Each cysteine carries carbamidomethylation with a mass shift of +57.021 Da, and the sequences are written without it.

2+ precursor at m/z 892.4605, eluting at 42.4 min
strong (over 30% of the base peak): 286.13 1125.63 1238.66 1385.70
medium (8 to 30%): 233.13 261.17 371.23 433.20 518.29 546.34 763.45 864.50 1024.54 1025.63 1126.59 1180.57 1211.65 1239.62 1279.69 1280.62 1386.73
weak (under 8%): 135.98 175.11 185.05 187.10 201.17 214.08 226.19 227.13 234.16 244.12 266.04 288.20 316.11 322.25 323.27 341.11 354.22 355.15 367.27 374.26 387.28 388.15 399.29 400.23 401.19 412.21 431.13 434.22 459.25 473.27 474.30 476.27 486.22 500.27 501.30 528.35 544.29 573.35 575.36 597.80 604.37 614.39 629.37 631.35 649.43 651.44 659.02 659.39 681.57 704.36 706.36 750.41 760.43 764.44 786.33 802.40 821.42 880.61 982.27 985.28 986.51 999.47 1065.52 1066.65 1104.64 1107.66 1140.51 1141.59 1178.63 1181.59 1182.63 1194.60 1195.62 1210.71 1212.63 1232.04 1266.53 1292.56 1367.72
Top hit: LGDIFITCTGMTSVIR
Estimated confidence: very high
Modified residues: only the fixed ones
Theoretical neutral mass: 1782.9008 Da
Intensity explained: 62%
Cleavages seen: 13 of 15
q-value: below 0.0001
Observed mass: 1782.906 Da
Order not fixed by the main ion series: L1-D3
What each peak is: y(10) 1125.63, y(11) 1238.66, y(12) 1385.70, b(3) 286.13, y(9) 1024.54, y(10) iso1 1126.59, b(5) 546.34, y(11) iso1 1239.62, a(4) 371.23, y(7) 763.45, y(12) iso1 1386.73, y(8) 864.50, y(8)^2 433.20, a(5) 518.29, y(9) iso1 1025.63, b(4) 399.29, y(5) 575.36, y(2) 288.20, y(1) 175.11, b(5)-H2O 528.35, y(3) 387.28, y(7) iso1 764.44, b(6) 659.39, b(7) 760.43, a(6) 631.35, y(6) 706.36, y(12)-H2O 1367.72, y(4) 474.30, b(12)-H2O 1292.56

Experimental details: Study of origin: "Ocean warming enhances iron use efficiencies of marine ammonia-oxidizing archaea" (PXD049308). Taxonomy: Nitrosopumilus maritimus SCM1. Recorded for this sample: strain: SCM1; material: whole cells; medium: trace metal clean medium with 1 mM ammonia. The peptides come from proteins digested with trypsin. MS used: Orbitrap Fusion. Fragments were measured at unit resolution, so match them within 0.5 m/z.